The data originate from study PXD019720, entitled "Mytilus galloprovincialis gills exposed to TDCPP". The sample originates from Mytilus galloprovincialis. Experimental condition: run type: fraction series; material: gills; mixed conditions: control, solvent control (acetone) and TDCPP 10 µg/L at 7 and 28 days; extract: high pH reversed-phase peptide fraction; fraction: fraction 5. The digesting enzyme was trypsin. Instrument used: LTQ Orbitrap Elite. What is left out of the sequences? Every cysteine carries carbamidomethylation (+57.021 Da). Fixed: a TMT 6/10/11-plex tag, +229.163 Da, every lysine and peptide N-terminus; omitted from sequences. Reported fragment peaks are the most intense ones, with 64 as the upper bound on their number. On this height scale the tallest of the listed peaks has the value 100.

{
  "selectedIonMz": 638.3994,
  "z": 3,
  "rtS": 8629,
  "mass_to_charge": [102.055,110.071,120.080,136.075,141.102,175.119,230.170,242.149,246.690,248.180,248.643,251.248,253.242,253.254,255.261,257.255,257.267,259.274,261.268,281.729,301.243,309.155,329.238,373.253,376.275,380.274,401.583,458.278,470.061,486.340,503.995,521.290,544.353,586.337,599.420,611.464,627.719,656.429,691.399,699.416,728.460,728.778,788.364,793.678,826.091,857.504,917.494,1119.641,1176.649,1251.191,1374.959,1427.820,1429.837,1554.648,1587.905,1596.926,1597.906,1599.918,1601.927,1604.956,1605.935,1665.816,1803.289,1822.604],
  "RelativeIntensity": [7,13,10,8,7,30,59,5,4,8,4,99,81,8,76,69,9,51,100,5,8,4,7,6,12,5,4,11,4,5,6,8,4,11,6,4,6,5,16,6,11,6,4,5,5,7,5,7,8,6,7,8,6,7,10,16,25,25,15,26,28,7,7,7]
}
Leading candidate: VEQIKEEIIVVR, probability 0.90
PTMs: only the fixed ones | Elemental formula: C81[13C]8H155N19[15N]2O24 | Calculated monoisotopic mass: 1912.1763 Da | Precursor mass error: +0.0 ppm | Intensity explained: 17% | Bonds covered: 10 of 11 | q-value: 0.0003 | Protein: DUF4590 domain-containing protein (MGAL_10B080377, A0A8B6GM98) | Protein positions: 647-658 | Protein's organism: Mytilus galloprovincialis
Fragment annotation:
- whole tag, 230.170
- y1, 175.119
- b3, 586.337
- y6, 728.460
- b2, 458.278
- b8, 1427.820
- a1, 301.243
- y7, 857.504
- imm E, 102.055
- b1, 329.238
- y5, 599.420
- b4, 699.416
- y3, 373.253
- y4, 486.340